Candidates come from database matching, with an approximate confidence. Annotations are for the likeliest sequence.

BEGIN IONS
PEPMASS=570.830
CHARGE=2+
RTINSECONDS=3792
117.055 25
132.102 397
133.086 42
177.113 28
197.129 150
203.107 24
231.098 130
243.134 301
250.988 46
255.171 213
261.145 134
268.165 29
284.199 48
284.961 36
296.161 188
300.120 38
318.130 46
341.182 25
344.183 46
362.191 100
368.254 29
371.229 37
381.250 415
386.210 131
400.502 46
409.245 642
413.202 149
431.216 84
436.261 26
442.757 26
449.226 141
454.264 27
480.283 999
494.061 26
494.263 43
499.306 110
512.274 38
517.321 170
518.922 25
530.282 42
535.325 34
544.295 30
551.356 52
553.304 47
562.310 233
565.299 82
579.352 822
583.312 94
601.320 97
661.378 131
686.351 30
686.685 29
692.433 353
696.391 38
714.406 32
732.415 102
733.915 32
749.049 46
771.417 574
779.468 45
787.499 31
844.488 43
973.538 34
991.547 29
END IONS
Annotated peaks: 132.102 (y1), 197.129 (a2), 231.098 (internal-TE), 243.134 (y2-18), 261.145 (y2), 268.165 (a3), 284.199 (internal-LAV), 296.161 (b3), 300.120 (internal-STE-18), 318.130 (internal-STE), 344.183 (y3-18), 362.191 (y3), 371.229 (internal-AVLS), 381.250 (a4), 409.245 (b4), 431.216 (y4-18), 449.226 (y4), 480.283 (b5), 544.295 (y5-18), 551.356 (a6), 562.310 (y5), 579.352 (b6), 661.378 (y6), 692.433 (b7), 714.406 (y7-18), 732.415 (y7), 779.468 (b8), 991.547 (b10-18)
Plausible peptides:
1. [Gln->pyro-Glu]-QIALAVLSTEL 99%
Modifications: cyclisation to pyroglutamate on the N-terminus | Formula: C52H89N11O17 | Calculated monoisotopic mass: 1139.6438 Da | Explained intensity: 69% | Protein's organism: Homo sapiens | Neutral mass: 1139.645 Da | Residues the ladder does not order: Q1-A3

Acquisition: Sample: Homo sapiens. Fragmentation mode: HCD.